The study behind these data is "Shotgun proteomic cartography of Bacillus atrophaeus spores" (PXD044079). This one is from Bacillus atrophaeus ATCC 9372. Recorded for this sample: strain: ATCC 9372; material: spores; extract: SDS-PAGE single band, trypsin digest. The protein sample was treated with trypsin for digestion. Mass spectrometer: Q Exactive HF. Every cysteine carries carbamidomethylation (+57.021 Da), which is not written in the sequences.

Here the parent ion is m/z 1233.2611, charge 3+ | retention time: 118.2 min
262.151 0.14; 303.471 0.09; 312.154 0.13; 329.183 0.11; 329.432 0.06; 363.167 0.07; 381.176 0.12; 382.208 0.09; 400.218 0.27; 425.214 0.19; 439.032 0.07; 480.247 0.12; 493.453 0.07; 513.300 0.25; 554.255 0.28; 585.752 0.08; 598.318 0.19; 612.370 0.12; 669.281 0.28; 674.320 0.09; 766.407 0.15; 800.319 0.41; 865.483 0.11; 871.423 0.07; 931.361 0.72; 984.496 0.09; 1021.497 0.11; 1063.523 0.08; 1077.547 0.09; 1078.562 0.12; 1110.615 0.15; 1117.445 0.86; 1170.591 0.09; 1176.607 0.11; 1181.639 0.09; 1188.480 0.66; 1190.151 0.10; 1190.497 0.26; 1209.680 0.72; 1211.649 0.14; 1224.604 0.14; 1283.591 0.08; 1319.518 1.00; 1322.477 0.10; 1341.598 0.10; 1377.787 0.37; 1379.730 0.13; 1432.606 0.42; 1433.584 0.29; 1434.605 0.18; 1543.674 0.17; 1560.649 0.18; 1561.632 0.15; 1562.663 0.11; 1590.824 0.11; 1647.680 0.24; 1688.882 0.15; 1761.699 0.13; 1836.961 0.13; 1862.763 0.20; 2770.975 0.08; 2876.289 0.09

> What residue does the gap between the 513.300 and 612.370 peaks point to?
Spacing 99.070 -> valine (V), residue mass 99.068.

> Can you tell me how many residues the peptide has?
33 residues long.

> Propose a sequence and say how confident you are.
{"AISQIVGPTKDVPAPDVFTNSQIMAWMMDEYSR": "99%"}

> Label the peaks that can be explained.
y2 262.15 | int DVP 312.15 | int ISQ 329.18 | int FTN 363.17 | int PAPD 381.18 | b4-H2O 382.21 | b4 400.22 | y3 425.21 | int PAPDV 480.25 | b5 513.30 | y4 554.26 | b6 612.37 | y5 669.28 | y6 800.32 | y7 931.36 | b11 1110.62 | y8 1117.45 | y9 1188.48 | b12 1209.68 | y10 1319.52 | b14 1377.79 | y11 1432.61 | y12 1560.65 | y13 1647.68 | y15 1862.76

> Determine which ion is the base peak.
m/z 1319.518 is assigned as y10, that is, the last 10 residues (MAWMMDEYSR), charge 1+.

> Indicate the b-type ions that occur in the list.
b4, b5, b6, b11, b12 and b14.

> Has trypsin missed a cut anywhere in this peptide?
1 missed, following K10.